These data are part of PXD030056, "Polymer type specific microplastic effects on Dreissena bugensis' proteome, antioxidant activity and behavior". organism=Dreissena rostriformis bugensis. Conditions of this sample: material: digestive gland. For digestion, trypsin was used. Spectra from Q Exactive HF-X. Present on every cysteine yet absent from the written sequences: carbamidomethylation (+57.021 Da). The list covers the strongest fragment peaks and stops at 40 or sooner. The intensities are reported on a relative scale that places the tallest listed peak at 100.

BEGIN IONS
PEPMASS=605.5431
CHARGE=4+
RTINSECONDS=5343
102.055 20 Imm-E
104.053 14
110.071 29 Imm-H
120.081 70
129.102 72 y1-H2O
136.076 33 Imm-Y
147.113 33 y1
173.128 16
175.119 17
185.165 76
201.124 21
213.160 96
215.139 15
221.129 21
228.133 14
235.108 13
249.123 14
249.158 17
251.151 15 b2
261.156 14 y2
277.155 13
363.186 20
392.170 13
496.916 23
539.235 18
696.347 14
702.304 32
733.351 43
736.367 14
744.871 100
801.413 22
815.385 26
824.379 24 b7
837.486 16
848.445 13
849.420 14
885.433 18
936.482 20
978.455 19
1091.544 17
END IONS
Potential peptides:
  HIDLTEDLEGNVKYEECINK, probability 60%
  none of these, probability 40%
Precursor neutral mass: 2418.143 Da